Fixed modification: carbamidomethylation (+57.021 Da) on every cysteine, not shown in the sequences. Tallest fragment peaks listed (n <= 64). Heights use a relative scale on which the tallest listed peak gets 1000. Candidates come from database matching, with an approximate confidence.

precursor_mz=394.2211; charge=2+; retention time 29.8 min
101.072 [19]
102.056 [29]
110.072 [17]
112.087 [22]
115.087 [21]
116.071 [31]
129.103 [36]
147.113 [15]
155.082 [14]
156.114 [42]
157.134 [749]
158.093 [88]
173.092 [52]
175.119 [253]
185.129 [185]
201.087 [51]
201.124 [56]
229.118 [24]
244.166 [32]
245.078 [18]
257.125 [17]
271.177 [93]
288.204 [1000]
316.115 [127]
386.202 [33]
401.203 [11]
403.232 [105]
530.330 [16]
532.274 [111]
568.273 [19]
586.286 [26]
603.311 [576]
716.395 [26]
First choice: ALAEDLR
Assignment confidence: 99%
PTMs: none
Chemical formula: C33H58N10O12
Share of listed intensity explained: 93%
Cleavages seen: 6 of 6
Source protein: Fructose-bisphosphate aldolase class 1 (fda, A0AA87NQC8)
Location: 264-270
Order not fixed by the main ion series: none
Explained peaks: 102.06 [Imm-E], 112.09 [Imm-R-NH3], 157.13 [a2], 158.09 [y1-NH3], 173.09 [int AE-CO], 175.12 [y1], 185.13 [b2], 201.09 [int AE], 201.12 [int DL-CO], 229.12 [int DL], 245.08 [int ED], 271.18 [y2-NH3], 288.20 [y2], 316.12 [int AED], 386.20 [y3-NH3], 403.23 [y3], 532.27 [y4], 586.29 [y5-NH3], 603.31 [y5], 716.40 [y6]

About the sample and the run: Experimental condition: organism: Treponema sp. T19; material: cell pellet. The peptides result from digestion with trypsin. The instrument used was Q Exactive.